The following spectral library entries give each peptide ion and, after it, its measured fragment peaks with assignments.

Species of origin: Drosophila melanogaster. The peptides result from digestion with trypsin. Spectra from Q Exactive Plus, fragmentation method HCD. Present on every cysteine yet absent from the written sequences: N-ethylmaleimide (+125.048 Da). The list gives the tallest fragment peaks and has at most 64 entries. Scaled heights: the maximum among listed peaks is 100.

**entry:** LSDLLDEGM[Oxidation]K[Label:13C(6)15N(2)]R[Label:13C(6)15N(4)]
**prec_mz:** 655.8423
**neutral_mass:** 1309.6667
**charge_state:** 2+
    97.2408[10.9]
    101.0716[35.1]
    110.0719[23.2]
    128.0947[8.5]
    129.0662[14.7]
    129.1025[31.1]
    136.0759[35.8]
    137.1167[17.9]
    147.1130[16.1]
    155.1268[9.5]
    156.0897[9.2]
    173.1288[16.4] = a2+
    175.1193[12.4]
    185.1277[28.8] = y1+
    193.0433[13.4]
    200.1034[10.9]
    201.1236[30.2] = b2+
    226.1190[17.4]
    228.1347[10.2]
    229.1189[15.0] = int. DL
    240.0978[8.7]
    249.1601[33.3]
    255.1450[13.9]
    256.1658[16.9]
    277.1548[14.9]
    298.1401[27.5] = b3-H2O+
    306.1270[16.3]
    316.1507[93.0] = b3+
    334.1222[13.4]
    401.2399[32.0] = a4+
    429.2354[39.2] = b4+
    441.7260[8.8] = y7++
    449.1497[11.9]
    498.2702[32.9] = y8++
    523.7852[10.7] = y9-CH4SO++
    525.2931[19.1] = y4+
    542.3205[8.4] = b5+
    555.7829[39.4] = y9++
    567.2995[12.1] = y10-CH4SO++
    598.8013[9.9]
    599.3000[49.8] = y10++
    604.3054[16.0]
    612.2991[13.5]
    623.3458[10.1]
    623.8452[100.0] = prec-CH4SO++
    634.2980[47.3]
    646.8368[19.2] = prec-H2O++
    705.3662[20.7] = y6-CH4SO+
    768.3635[9.4]
    769.3637[87.0] = y6+
    774.4088[11.2]
    818.4506[17.0] = y7-CH4SO+
    842.5089[8.3]
    855.4035[24.7]
    855.4690[32.3]
    861.4458[11.3]
    882.4464[55.8] = y7+
    955.4348[12.6]
    966.4958[8.9]
    976.4692[27.3]
    995.5314[12.2] = y8+
    1016.4637[8.7]
    1054.5634[13.0]
    1110.5601[16.9] = y9+
Probability: 99%